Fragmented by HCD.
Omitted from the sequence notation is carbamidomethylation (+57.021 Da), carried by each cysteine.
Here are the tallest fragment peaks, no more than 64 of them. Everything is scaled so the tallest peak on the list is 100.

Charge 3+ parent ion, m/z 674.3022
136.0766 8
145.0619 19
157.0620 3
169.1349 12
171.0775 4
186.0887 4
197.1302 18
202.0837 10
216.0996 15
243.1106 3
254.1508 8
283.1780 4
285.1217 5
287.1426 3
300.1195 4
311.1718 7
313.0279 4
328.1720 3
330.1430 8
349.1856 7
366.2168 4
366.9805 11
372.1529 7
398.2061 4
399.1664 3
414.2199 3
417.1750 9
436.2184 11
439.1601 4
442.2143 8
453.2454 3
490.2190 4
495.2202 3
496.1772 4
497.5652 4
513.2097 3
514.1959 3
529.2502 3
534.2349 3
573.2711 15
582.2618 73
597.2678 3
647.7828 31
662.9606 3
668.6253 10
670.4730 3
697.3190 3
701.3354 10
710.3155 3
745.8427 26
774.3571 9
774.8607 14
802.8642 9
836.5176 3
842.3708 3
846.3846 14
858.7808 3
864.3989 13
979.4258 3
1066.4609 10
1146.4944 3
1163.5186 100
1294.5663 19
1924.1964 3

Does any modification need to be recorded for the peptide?
No, nothing to report.

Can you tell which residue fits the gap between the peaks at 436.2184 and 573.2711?
The interval measures 137.0527 and matches histidine (H), residue mass 137.0589.

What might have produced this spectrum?
SGANSGGPVMPSDYQHSSSR - 99%

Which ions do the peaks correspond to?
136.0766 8 [imm(Y)]
145.0619 19 [b2]
157.0620 3 [unassigned]
169.1349 12 [int(PV-CO)]
171.0775 4 [unassigned]
186.0887 4 [int(AN)]
197.1302 18 [int(PV)]
202.0837 10 [int(NS)]
216.0996 15 [b3]
243.1106 3 [int(GAN)]
254.1508 8 [int(GPV)]
283.1780 4 [unassigned]
285.1217 5 [unassigned]
287.1426 3 [y5²⁺]
300.1195 4 [int(PSD)]
311.1718 7 [int(GGPV)]
313.0279 4 [unassigned]
328.1720 3 [int(PVM)]
330.1430 8 [b4]
349.1856 7 [y3]
366.2168 4 [unassigned]
366.9805 11 [unassigned]
372.1529 7 [unassigned]
398.2061 4 [unassigned]
399.1664 3 [b5-H2O]
414.2199 3 [unassigned]
417.1750 9 [b5]
436.2184 11 [y4]
439.1601 4 [unassigned]
442.2143 8 [unassigned]
453.2454 3 [unassigned]
490.2190 4 [y8²⁺]
495.2202 3 [unassigned]
496.1772 4 [unassigned]
497.5652 4 [unassigned]
513.2097 3 [b7-H2O]
514.1959 3 [b7-NH3]
529.2502 3 [unassigned]
534.2349 3 [unassigned]
573.2711 15 [y5]
582.2618 73 [y10²⁺]
597.2678 3 [unassigned]
647.7828 31 [y11²⁺]
662.9606 3 [unassigned]
668.6253 10 [precursor-NH3³⁺]
670.4730 3 [unassigned]
697.3190 3 [y12²⁺]
701.3354 10 [y6]
710.3155 3 [b9-NH3]
745.8427 26 [y13²⁺]
774.3571 9 [y14²⁺]
774.8607 14 [y14²⁺ iso1]
802.8642 9 [y15²⁺]
836.5176 3 [unassigned]
842.3708 3 [unassigned]
846.3846 14 [y16²⁺]
858.7808 3 [unassigned]
864.3989 13 [y7]
979.4258 3 [y8]
1066.4609 10 [y9]
1146.4944 3 [y10-NH3]
1163.5186 100 [y10]
1294.5663 19 [y11]
1924.1964 3 [unassigned]

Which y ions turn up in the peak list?
y3, y4, y5, y6, y7, y8, y9, y10, y11, y12, y13, y14, y15 and y16.